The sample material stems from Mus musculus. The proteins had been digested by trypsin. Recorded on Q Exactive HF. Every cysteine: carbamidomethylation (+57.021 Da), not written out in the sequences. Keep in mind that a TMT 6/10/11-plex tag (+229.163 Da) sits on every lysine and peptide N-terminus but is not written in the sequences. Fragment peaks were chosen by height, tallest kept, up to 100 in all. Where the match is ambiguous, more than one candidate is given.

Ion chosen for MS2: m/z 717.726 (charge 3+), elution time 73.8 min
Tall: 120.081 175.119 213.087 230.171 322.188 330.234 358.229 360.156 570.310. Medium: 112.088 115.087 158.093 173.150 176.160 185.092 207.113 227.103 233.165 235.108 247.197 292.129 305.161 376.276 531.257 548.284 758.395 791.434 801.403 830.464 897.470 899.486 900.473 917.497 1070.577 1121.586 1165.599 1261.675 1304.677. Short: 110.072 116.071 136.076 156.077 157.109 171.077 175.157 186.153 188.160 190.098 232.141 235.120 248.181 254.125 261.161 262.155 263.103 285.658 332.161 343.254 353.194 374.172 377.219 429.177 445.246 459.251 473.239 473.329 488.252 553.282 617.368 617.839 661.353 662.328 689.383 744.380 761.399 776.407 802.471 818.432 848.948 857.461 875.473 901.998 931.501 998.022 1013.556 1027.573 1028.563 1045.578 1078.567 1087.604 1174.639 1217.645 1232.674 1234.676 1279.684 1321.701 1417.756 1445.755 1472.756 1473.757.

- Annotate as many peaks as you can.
  m/z 175.12: y1
m/z 322.19: y2
m/z 548.28: y4
m/z 818.43: y7
m/z 459.25: y8²⁺
m/z 1087.60: y10
m/z 617.84: y11²⁺
m/z 1321.70: y12
m/z 661.35: y12²⁺
m/z 791.43: y14²⁺
m/z 848.95: y15²⁺
m/z 897.47: y16²⁺
m/z 358.23: b1
m/z 570.31: b3
m/z 830.46: b5
m/z 917.50: b6
m/z 1121.59: b8
m/z 1234.68: b9
m/z 157.11: y1-H2O
m/z 158.09: y1-NH3
m/z 305.16: y2-NH3
m/z 531.26: y4-NH3
m/z 744.38: y6-NH3
m/z 801.40: y7-NH3
m/z 1013.56: y9-NH3
m/z 1070.58: y10-NH3
m/z 1304.68: y12-NH3
m/z 1417.76: y13-NH3
m/z 553.28: b3-NH3
m/z 899.49: b6-H2O
m/z 900.47: b6-NH3
m/z 1217.65: b9-NH3
m/z 330.23: a1
m/z 802.47: a5
m/z 185.09: internal-PD-CO
m/z 207.11: internal-SF-CO
m/z 213.09: internal-PD
m/z 227.10: internal-PE
m/z 233.17: internal-FI-CO
m/z 235.11: internal-SF
m/z 261.16: internal-FI
m/z 263.10: internal-DF
m/z 292.13: internal-SFG
m/z 360.16: internal-PDF
m/z 374.17: internal-PEF
m/z 473.24: internal-PDFI
m/z 112.09: imm R-NH3
m/z 120.08: imm F
m/z 230.17: tag ion

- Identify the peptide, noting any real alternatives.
  QPDFISFGLVGGRPEFR, almost certain, 99%

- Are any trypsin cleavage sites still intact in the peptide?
  Zero missed sites.